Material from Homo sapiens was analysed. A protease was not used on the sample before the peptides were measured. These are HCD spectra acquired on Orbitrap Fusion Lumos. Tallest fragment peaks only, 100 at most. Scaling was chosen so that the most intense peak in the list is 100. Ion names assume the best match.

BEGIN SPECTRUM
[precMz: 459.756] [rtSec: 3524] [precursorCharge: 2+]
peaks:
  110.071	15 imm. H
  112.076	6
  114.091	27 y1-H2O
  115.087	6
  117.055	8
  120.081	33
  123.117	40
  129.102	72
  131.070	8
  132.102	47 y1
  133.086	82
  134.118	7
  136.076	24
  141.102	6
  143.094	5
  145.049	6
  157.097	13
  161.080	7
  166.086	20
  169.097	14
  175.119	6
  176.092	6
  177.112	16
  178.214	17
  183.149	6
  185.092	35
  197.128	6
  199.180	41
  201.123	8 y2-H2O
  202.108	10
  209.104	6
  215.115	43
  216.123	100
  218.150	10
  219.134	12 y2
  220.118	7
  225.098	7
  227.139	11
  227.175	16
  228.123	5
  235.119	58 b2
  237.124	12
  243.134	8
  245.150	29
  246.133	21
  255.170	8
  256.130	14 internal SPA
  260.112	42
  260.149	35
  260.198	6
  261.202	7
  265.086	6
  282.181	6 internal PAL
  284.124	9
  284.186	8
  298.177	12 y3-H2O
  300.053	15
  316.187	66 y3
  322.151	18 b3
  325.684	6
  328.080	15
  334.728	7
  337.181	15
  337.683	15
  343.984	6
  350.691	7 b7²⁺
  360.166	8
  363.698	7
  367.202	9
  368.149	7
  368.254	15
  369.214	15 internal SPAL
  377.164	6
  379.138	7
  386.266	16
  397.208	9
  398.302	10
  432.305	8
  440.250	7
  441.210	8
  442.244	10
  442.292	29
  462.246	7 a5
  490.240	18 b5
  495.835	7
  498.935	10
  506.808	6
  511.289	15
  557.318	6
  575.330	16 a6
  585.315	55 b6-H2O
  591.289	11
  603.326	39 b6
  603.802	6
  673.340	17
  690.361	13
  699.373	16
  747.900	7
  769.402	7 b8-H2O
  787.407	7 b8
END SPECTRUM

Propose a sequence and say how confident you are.
PHSPALPSL
Match confidence: 99%
Not ruled out: none close

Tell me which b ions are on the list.
b2, b3, b5, b6, b7 and b8.

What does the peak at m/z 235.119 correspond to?
It is b2 at m/z 235.119: the first 2 residues (PH), charge 1+.

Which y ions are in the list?
y1, y2 and y3.